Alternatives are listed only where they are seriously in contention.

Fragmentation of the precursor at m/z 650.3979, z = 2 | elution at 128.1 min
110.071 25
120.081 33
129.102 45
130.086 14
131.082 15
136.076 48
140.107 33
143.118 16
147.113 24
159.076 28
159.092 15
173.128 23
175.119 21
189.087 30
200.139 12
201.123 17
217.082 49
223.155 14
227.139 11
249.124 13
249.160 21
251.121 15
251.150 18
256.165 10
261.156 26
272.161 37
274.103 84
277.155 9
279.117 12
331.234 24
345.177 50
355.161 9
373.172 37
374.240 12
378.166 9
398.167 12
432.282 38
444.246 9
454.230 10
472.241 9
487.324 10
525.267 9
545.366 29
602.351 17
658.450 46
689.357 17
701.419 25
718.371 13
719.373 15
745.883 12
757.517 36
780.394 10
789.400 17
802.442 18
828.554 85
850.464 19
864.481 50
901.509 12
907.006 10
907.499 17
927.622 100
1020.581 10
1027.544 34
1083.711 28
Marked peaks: 147.113 y(1)+, 331.234 y(2)+, 432.282 y(3)+, 545.366 y(4)+, 658.450 y(5)+, 757.517 y(6)+, 828.554 y(7)+, 927.622 y(8)+, 1083.711 y(10)+, 217.082 b(2)+, 274.103 b(3)+, 373.172 b(4)+, 472.241 b(5)+, 129.102 y(1)-H2O+, 130.086 y(1)-NH3+, 355.161 b(4)-H2O+, 454.230 b(5)-H2O+, 525.267 b(6)-H2O+, 189.087 a(2)+, 345.177 a(4)+, 444.246 a(5)+, 256.165 int GVV
Best match: SEGVVAVLLTK(prop)K
ID confidence: 90%
Other candidates: n/a
Mods: propionylation on K11 | Molecular formula: C59H106N14O18 | Calculated monoisotopic mass: 1298.7810 Da | Error: +0.2 ppm | Intensity explained: 49% | Bonds covered: 10 of 11 | Protein match: Fatty acid synthase (FASN, P49327) | Residues: 225-236 | Measured neutral mass: 1298.781 Da | Order not fixed by the main ion series: S1-E2

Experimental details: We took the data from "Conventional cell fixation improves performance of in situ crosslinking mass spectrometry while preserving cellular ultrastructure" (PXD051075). Organisms in this study: Escherichia coli and Homo sapiens. Experimental condition: strain: A549; material: cells; treatment: no fixation; dose: 1 mM labeling reagent; time: 30 min labeling; medium: Ham's F-12K with 10% FBS. Cleaved with trypsin. Note that the data were acquired on Orbitrap Eclipse with HCD fragmentation.